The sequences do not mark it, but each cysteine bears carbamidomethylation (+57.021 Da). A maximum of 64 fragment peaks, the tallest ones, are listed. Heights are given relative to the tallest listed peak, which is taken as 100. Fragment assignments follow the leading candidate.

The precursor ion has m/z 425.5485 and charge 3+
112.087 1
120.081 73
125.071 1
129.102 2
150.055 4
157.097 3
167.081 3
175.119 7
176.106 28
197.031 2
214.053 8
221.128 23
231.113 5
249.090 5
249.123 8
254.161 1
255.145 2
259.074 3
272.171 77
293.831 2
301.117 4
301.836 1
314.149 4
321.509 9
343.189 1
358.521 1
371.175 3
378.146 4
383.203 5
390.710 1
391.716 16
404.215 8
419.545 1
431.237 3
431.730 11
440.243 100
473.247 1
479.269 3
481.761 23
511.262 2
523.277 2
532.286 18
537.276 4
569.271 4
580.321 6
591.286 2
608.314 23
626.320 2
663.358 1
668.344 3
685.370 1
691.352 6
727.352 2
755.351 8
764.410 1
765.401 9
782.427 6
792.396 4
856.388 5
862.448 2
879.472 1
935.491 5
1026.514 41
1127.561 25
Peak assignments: y1 (175.119) | y2 (272.171) | y6 (685.370) | y6^2 (343.189) | y7 (782.427) | y7^2 (391.716) | y8 (879.472) | y8^2 (440.243) | y8^3 (293.831) | y9 (1026.514) | y10 (1127.561) | b2 (249.123) | y2-18 (254.161) | y2-17 (255.145) | y3-18 (383.203) | y6-17 (668.344) | y7-18 (764.410) | y7-17 (765.401) | y8-17 (862.448) | y8-18^2 (431.237) | y8-17^2 (431.730) | b2-18 (231.113) | b3-18 (378.146) | a2 (221.128) | parent-64^3 (404.215) | parent-18^3 (419.545) | TM[Oxidation] internal (249.090) | PPAGR internal (479.269) | PAGRE internal (511.262) | PPAGRE internal (608.314) | immonium R-17 (112.087) | immonium F (120.081)
Call: FTM[Oxidation]PPAGREPR
Conf.: 99%
Chemical formula: C55H87N17O16S | Share of listed intensity explained: 73% | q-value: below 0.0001 | Organism: Sordaria macrospora | Neutral mass: 1273.624 Da

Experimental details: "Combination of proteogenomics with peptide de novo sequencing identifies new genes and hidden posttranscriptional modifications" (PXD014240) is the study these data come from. Origin (species): Sordaria macrospora. Digested with trypsin.